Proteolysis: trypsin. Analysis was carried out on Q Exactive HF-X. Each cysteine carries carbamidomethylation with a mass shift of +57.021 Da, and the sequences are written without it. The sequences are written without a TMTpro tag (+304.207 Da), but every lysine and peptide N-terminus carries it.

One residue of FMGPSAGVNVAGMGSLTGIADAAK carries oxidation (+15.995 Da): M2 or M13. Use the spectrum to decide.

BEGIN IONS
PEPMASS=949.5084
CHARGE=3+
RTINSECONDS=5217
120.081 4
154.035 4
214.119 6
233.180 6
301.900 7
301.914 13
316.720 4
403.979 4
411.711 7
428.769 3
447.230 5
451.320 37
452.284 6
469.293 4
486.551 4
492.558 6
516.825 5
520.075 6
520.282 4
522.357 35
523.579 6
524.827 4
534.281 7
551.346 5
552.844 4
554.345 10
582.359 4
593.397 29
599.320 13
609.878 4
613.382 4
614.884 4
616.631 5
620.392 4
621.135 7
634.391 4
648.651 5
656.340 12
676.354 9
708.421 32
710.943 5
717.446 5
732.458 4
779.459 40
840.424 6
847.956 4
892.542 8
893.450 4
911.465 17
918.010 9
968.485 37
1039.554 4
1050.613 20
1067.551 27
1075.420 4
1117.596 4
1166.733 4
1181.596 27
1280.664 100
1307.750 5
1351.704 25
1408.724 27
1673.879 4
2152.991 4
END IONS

The site turns out to be M2: FM[Oxidation]GPSAGVNVAGMGSLTGIADAAK. The site that agrees with b7 at 968.485, b8 at 1067.551 and b10 at 1280.664 is M2 and not M13.

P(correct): 99%
Fragment ions: 120.08 -> Imm-F, 214.12 -> int(VN), 451.32 -> y1, 452.28 -> b1, 522.36 -> y2, 593.40 -> y3, 599.32 -> b2, 656.34 -> b3, 708.42 -> y4, 779.46 -> y5, 840.42 -> b5, 892.54 -> y6, 893.45 -> b6-H2O, 911.47 -> b6, 968.49 -> b7, 1039.55 -> a8, 1050.61 -> y8, 1067.55 -> b8, 1117.60 -> b9-CH4SO, 1181.60 -> b9, 1280.66 -> b10, 1307.75 -> y11, 1351.70 -> b11, 1408.72 -> b12